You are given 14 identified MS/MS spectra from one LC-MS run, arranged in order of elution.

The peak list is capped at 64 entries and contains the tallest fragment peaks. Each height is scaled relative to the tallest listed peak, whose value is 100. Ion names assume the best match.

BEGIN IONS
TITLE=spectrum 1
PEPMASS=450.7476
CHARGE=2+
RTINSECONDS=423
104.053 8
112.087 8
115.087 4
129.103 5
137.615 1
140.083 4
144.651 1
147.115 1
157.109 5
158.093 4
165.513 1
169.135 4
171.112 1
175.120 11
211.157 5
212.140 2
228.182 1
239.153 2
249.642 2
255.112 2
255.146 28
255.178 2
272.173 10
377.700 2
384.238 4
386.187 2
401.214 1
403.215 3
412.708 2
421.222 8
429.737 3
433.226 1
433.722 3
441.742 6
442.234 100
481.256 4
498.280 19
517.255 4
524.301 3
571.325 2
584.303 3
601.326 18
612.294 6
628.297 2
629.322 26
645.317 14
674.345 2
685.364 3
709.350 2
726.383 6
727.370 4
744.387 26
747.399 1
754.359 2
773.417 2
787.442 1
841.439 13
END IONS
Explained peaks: 104.053: Imm-M, 112.087: Imm-R-NH3, 157.109: y1-H2O, 158.093: y1-NH3, 175.120: y1, 228.182: a2, 239.153: b2-NH3, 249.642: b4^2, 255.146: y2-NH3, 272.173: y2, 384.238: b3, 386.187: y3-NH3, 403.215: y3, 441.742: p-H2O^2, 442.234: p-NH3^2, 481.256: b4-NH3, 498.280: b4, 517.255: y4, 601.326: a5, 612.294: b5-NH3, 629.322: b5, 645.317: y5, 709.350: b6-NH3, 726.383: b6, 744.387: y6
Possible peptides:
- RVQNMPR (confidence 99%)
Monoisotopic mass: 899.4760 Da; From protein: Pyridoxal 5'-phosphate synthase subunit PdxS (pdxS, A0A1M6LG50)

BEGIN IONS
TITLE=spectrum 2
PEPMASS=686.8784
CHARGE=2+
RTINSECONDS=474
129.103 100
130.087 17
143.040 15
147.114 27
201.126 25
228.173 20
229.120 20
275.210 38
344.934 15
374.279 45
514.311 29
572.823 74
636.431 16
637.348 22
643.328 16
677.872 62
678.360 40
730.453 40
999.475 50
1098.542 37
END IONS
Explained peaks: 129.103: y1-H2O, 130.087: y1-NH3, 147.114: y1, 201.126: a2, 228.173: internal VK, 229.120: b2, 275.210: y2, 374.279: y3, 572.823: y11^2, 637.348: y12^2, 677.872: p-H2O^2, 678.360: p-NH3^2, 730.453: y7, 999.475: b10, 1098.542: b11
Possible peptides:
- VEDNGKGIADVKK (confidence 99%)
Monoisotopic mass: 1371.7358 Da; From protein: Anti-sigma F factor (spoIIAB, A0A1M6HDA5)

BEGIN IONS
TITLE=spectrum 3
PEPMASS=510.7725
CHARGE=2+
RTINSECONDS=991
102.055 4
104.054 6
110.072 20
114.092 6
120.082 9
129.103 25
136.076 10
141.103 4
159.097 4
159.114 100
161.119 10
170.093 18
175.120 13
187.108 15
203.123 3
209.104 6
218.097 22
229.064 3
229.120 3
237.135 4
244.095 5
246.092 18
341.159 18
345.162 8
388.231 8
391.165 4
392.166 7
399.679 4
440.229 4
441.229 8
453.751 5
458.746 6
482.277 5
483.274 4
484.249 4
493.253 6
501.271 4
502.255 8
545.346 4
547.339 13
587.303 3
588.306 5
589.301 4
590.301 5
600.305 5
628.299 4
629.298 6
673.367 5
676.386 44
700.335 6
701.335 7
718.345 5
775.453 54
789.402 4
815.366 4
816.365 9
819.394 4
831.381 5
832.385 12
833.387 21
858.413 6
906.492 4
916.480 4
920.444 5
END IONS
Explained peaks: 102.055: Imm-E, 104.054: Imm-M, 175.120: y1, 218.097: a2, 229.064: b2-NH3, 246.092: b2, 345.162: b3, 388.231: y6^2, 453.751: y7^2, 502.255: p-NH3^2, 547.339: y4, 676.386: y5, 775.453: y6, 906.492: y7
Possible peptides:
- NMVEMIKR (confidence 98%)
Monoisotopic mass: 1019.5256 Da

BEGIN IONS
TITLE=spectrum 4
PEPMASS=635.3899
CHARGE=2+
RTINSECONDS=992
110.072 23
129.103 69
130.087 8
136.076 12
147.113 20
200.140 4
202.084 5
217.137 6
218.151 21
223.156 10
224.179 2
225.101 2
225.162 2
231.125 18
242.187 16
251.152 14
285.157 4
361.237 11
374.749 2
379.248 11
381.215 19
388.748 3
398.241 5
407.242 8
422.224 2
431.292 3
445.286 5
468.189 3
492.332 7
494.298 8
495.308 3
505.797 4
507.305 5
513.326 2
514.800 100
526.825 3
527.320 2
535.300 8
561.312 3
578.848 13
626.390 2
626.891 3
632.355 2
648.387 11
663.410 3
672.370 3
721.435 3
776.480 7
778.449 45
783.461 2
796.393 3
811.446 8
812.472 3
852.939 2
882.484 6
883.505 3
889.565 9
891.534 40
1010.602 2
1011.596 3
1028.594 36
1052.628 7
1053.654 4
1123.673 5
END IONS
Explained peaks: 110.072: Imm-H, 129.103: y1-H2O, 130.087: y1-NH3, 136.076: Imm-Y, 147.113: y1, 200.140: y2-H2O, 218.151: y2, 223.156: internal HL-CO, 224.179: b2-H2O, 225.162: b2-NH3, 242.187: b2, 251.152: internal HL, 285.157: internal LGN, 361.237: b3-H2O, 379.248: b3, 381.215: y3, 388.748: b7^2, 398.241: internal LGNI, 445.286: b8^2, 492.332: b4, 494.298: y4, 514.800: y9^2, 578.848: y10^2, 626.390: p-H2O^2, 626.891: p-H2O^2 M+1, 721.435: y6, 776.480: b7, 778.449: y7, 889.565: b8, 891.534: y8, 1028.594: y9, 1052.628: b9, 1123.673: b10
Possible peptides:
- LKHLGNILYAK (confidence 99%)
Monoisotopic mass: 1268.7605 Da

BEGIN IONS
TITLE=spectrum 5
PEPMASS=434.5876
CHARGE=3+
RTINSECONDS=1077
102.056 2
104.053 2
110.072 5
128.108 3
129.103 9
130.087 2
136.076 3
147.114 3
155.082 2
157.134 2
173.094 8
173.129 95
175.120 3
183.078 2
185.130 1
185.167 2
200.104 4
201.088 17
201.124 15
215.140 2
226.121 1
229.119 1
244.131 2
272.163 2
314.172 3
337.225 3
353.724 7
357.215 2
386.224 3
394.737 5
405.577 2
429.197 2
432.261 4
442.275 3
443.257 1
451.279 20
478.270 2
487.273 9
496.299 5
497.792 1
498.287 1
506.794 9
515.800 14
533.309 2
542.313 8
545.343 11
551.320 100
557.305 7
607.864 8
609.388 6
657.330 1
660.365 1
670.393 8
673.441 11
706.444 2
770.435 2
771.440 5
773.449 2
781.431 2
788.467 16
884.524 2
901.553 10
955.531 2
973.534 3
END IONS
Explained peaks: 102.056: Imm-E, 129.103: y1-H2O, 130.087: y1-NH3, 147.114: y1, 157.134: internal LA-CO, 173.094: internal AE-CO, 173.129: a2, 183.078: internal AE-H2O, 185.130: internal LA, 201.088: internal AE, 201.124: b2, 229.119: internal LD, 244.131: internal DK, 272.163: b3, 314.172: internal LAE, 337.225: y5^2, 357.215: internal LDK, 386.224: y6-NH3^2, 394.737: y6^2, 405.577: y10^3, 432.261: y3, 442.275: y7-H2O^2, 451.279: y7^2, 506.794: y8-H2O^2, 515.800: y8^2, 542.313: y9-H2O^2, 545.343: y4, 551.320: y9^2, 607.864: y10^2, 673.441: y5, 771.440: y6-NH3, 788.467: y6, 884.524: y7-NH3, 901.553: y7
Possible peptides:
- SLAELDKLREK (confidence 99%)
Monoisotopic mass: 1300.7351 Da; From protein: NAD(P)-dependent iron-only hydrogenase iron-sulfur protein (SAMN02745219_01252, A0A1M6EMS8)

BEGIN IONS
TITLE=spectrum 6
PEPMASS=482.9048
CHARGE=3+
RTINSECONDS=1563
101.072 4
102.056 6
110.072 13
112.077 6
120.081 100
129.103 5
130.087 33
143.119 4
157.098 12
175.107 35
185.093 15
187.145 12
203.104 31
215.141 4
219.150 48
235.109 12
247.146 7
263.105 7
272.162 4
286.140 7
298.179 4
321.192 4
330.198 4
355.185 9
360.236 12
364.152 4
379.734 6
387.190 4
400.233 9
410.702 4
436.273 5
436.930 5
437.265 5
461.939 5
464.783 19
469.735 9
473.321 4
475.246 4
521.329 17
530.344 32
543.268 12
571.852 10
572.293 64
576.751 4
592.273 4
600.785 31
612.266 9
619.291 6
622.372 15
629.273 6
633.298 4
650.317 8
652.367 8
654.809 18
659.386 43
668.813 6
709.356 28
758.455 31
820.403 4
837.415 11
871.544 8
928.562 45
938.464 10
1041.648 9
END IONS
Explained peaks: 101.072: Imm-Q, 110.072: Imm-H, 120.081: Imm-F, 219.150: a2, 247.146: b2, 355.185: y5^2, 364.152: internal DFT, 410.702: y6-NH3^2, 469.735: y7^2, 475.246: y3, 543.268: y8^2, 572.293: y4, 592.273: b5-H2O, 600.785: y9^2, 650.317: y10^2, 709.356: y5, 837.415: y6, 938.464: y7
Possible peptides:
- FVDFTQHPNWR (confidence 99%)
Monoisotopic mass: 1445.6840 Da; From protein: Phosphoribosylformylglycinamidine synthase subunit PurQ (purQ, A0A1M6J4J2)
Likely interfering peptide: TTTTIGLVEGLGKR [z=3] - 203.104: b2, 360.236: y3, 473.321: y4, 530.344: y5, 659.386: y6, 758.455: y7, 871.544: y8, 928.562: y9, 1041.648: y10

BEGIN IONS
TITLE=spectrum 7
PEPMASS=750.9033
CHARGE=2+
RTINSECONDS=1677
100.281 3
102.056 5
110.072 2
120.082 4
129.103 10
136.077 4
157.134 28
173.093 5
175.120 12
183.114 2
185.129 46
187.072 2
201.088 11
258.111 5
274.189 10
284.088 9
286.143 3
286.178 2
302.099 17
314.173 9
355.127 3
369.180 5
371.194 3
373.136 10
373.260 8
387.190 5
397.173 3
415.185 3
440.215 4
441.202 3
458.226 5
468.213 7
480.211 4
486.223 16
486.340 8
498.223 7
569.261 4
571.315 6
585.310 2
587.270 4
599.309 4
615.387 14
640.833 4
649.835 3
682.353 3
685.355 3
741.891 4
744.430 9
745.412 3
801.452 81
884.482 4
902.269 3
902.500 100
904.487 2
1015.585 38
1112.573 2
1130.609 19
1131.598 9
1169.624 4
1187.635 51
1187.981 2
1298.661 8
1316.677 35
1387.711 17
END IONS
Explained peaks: 102.056: Imm-E, 157.134: a2, 173.093: internal AE-CO, 175.120: y1, 185.129: b2, 187.072: internal EG, 201.088: internal AE, 258.111: internal AEG, 274.189: y2, 284.088: internal EGD-H2O, 286.143: internal GDL, 286.178: a3, 302.099: internal EGD, 314.173: b3, 371.194: b4, 373.136: internal AEGD, 373.260: y3, 387.190: internal GDLT, 415.185: internal EGDL, 458.226: a5, 468.213: b5-H2O, 486.223: b5, 486.340: y4, 571.315: a6, 585.310: y11-H2O^2, 599.309: b6, 615.387: y5, 649.835: y12-H2O^2, 685.355: y13-H2O^2, 744.430: y6, 801.452: y7, 884.482: y8-H2O, 902.500: y8, 1015.585: y9, 1130.609: y10, 1169.624: y11-H2O, 1187.635: y11, 1298.661: y12-H2O, 1316.677: y12, 1387.711: y13
Possible peptides:
- IAEGDLTGEELVVR (confidence 99%)
Monoisotopic mass: 1499.7831 Da; From protein: Methyl-accepting chemotaxis protein (SAMN02745219_01764, A0A1M6GK84)

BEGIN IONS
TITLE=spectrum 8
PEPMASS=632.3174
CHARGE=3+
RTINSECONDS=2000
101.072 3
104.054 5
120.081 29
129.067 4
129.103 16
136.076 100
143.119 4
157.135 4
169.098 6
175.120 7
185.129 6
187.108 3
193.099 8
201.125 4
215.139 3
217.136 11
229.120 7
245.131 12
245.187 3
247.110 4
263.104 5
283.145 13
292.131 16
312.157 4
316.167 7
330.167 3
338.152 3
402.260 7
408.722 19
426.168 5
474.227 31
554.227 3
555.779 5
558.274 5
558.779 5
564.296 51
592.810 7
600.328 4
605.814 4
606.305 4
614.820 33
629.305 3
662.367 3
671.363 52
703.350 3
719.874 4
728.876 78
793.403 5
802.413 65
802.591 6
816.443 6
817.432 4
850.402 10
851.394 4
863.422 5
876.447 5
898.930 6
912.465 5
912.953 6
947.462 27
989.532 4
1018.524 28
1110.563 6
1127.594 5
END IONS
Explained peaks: 101.072: a2, 120.081: Imm-F, 129.067: b2, 136.076: Imm-Y, 175.120: y1, 201.125: internal DL-CO, 215.139: internal LT, 229.120: internal DL, 263.104: internal FD, 292.131: b3, 312.157: internal PVD, 330.167: internal DLT, 402.260: y3, 408.722: y7^2, 426.168: internal YFD, 554.227: b5, 555.779: y10-NH3^2, 564.296: y10^2, 605.814: y11-H2O^2, 606.305: y11-NH3^2, 614.820: y11^2, 629.305: y5-NH3, 662.367: y12-H2O^2, 671.363: y12^2, 703.350: y6, 719.874: y13-H2O^2, 728.876: y13^2, 793.403: y14-H2O^2, 802.413: y14^2, 816.443: y7, 912.465: y16^2, 1110.563: y10-NH3, 1127.594: y10
Possible peptides:
- AGYFDLTPVDLGEDARR (confidence 99%)
Monoisotopic mass: 1893.9221 Da

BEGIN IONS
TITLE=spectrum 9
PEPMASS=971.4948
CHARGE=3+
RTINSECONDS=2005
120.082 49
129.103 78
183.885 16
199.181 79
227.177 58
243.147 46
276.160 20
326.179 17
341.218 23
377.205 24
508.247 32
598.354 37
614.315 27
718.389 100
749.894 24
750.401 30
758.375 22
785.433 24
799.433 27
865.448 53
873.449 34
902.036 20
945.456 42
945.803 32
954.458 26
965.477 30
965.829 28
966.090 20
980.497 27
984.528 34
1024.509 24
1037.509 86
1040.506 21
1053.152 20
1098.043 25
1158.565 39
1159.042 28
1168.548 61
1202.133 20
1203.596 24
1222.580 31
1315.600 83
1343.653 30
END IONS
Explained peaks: 120.082: Imm-F, 129.103: y1-H2O, 199.181: a2, 227.177: b2, 243.147: internal NK, 276.160: y2, 341.218: b3, 377.205: y3, 508.247: y4, 598.354: b5, 718.389: y6, 749.894: b13^2, 750.401: b13^2 M+1, 799.433: b14^2, 865.448: y7, 965.477: p-H2O^3, 965.829: p-NH3^3, 980.497: y8, 984.528: b9, 1024.509: b18^2, 1037.509: y9, 1098.043: b19^2, 1168.548: y10, 1222.580: y21^2, 1315.600: y11, 1343.653: y23^2
Possible peptides:
- LINKETGEVKEQEVFMGDFPLMTEK (confidence 99%)
Monoisotopic mass: 2911.4347 Da

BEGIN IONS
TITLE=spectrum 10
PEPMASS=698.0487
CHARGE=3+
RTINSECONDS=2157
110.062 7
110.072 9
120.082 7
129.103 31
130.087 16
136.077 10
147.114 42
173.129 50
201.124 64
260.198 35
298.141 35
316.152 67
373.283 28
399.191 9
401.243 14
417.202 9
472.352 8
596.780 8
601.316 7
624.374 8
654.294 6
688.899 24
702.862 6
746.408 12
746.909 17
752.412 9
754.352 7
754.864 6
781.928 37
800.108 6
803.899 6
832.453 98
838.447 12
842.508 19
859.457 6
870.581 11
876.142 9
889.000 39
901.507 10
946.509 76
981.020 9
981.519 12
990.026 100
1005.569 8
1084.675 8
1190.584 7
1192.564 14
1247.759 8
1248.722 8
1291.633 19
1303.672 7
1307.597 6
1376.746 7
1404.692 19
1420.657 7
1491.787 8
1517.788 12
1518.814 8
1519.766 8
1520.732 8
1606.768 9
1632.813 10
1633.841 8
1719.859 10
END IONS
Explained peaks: 129.103: y1-H2O, 130.087: y1-NH3, 136.077: Imm-Y, 147.114: y1, 173.129: a2, 201.124: b2, 260.198: y2, 298.141: b3-H2O, 316.152: b3, 373.283: y3, 417.202: internal SDIT, 472.352: y4, 601.316: b6, 624.374: y10^2, 688.899: y11^2, 746.408: y12^2, 746.909: y12^2 M+1, 754.352: b13^2, 781.928: y13^2, 832.453: y14^2, 870.581: y7, 889.000: y15^2, 946.509: y16^2, 981.020: y17-H2O^2, 981.519: y17-NH3^2, 990.026: y17^2, 1084.675: y9, 1719.859: b15
Possible peptides:
- ISDITADEYVDRELVLIK (confidence 99%)
Monoisotopic mass: 2091.1100 Da

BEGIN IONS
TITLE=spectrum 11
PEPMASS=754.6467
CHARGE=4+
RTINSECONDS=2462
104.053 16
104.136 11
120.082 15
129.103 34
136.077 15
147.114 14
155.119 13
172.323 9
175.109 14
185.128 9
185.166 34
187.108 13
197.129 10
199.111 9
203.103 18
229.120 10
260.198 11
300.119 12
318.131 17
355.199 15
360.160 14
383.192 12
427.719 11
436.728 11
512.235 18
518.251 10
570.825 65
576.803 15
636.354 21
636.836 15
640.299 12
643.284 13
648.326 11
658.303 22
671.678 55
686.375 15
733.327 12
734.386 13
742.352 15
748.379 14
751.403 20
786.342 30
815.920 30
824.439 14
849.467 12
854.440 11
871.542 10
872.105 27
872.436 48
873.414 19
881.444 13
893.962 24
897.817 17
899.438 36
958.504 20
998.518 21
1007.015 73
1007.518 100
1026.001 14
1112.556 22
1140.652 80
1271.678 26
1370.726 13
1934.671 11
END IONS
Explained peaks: 104.053: Imm-M, 129.103: y1-H2O, 147.114: y1, 175.109: a2, 203.103: b2, 229.120: internal VE, 260.198: y2, 300.119: b3-H2O, 318.131: b3, 360.160: internal VEM, 383.192: internal PEGV, 512.235: internal PEGVE, 518.251: b5, 570.825: y10^2, 636.354: y11^2, 658.303: b7-H2O, 671.678: y18^3, 751.403: y13^2, 815.920: y14^2, 871.542: y7, 872.436: b9-H2O, 893.962: y16^2, 1007.015: y18^2, 1007.518: y18^2 M+1, 1140.652: y10, 1271.678: y11
Possible peptides:
- TTDVTGTITLPEGVEMVMPGDNVRLEIK (confidence 90%)
Monoisotopic mass: 3014.5304 Da; From protein: Elongation factor Tu (tuf, A0A1M6M036)

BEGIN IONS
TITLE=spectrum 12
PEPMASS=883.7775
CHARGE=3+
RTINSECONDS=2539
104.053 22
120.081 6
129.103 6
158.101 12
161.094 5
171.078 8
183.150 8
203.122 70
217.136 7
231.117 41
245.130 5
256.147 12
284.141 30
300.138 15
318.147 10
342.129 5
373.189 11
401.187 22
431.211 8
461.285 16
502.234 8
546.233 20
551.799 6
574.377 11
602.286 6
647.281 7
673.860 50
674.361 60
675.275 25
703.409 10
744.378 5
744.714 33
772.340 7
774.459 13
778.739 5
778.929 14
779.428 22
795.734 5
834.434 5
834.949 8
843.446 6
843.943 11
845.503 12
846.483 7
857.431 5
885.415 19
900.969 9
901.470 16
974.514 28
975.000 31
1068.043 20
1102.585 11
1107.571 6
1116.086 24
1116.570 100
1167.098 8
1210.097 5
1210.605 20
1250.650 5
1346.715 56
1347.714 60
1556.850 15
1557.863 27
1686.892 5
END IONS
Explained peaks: 104.053: Imm-M, 120.081: Imm-F, 129.103: y1-H2O, 203.122: a2, 231.117: b2, 300.138: b3-H2O, 318.147: b3, 342.129: internal DEP, 373.189: internal PFQ, 401.187: b4-H2O, 431.211: internal PWF, 461.285: y4, 502.234: internal PFQE, 546.233: internal PWFD, 551.799: y10^2, 574.377: y5, 673.860: y12^2, 674.361: y12^2 M+1, 703.409: y6, 774.459: y7, 778.929: y14^2, 779.428: y14^2 M+1, 834.434: y15-H2O^2, 834.949: y15-NH3^2, 843.446: y15^2, 843.943: y15^2 M+1, 900.969: y16^2, 901.470: y16^2 M+1, 974.514: y9, 1102.585: y10, 1210.097: y21^2, 1250.650: y22-H2O^2, 1346.715: y12, 1347.714: y12 M+1, 1556.850: y14, 1557.863: y14 M+1
Possible peptides:
- MVSTPWFDEPIPFQEAAEIGTRK (confidence 99%)
Monoisotopic mass: 2648.2945 Da; From protein: Stage IV sporulation protein A (SAMN02745219_02031, A0A1M6HIP2)

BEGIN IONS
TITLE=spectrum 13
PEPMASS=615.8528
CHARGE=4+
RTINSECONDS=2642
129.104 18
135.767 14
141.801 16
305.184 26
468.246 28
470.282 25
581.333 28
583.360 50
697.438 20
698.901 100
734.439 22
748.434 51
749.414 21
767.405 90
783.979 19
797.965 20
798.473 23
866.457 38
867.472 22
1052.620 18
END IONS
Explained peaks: 129.104: y1-H2O, 305.184: y3, 468.246: y4, 470.282: b4, 581.333: y5, 583.360: b5, 698.901: b12^2, 748.434: b13^2, 767.405: y7, 797.965: b14^2, 798.473: b14^2 M+1, 866.457: y8, 1052.620: b9
Possible peptides:
- RALEIIENITKDVVVGEIYTGK (confidence 90%)
Monoisotopic mass: 2459.3635 Da; From protein: Polyribonucleotide nucleotidyltransferase (pnp, A0A1M6B5I4)

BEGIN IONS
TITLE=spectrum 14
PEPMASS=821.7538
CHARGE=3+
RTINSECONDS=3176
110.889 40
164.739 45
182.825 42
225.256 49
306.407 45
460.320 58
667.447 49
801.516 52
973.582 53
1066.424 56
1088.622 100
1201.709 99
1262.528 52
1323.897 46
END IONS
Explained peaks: 460.320: y4, 801.516: y7, 973.582: y9, 1066.424: b11, 1088.622: y10, 1201.709: y11, 1262.528: b13
Possible peptides:
- ADGSFVAGMDDPVIDTAEVIVTLK (confidence 90%)
Monoisotopic mass: 2462.2251 Da

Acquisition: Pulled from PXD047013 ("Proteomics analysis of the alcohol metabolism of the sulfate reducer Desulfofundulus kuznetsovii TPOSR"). Taxonomy: Desulfofundulus sp. TPOSR. Sample conditions: strain: TPOSR (DSM 110707); genome: GCF_011393055.1; material: cells; treatment: methanol (20 mM) as electron donor; time: mid-exponential phase. The protease used was trypsin. The instrument in this experiment was Orbitrap Exploris 480; ions were fragmented by HCD.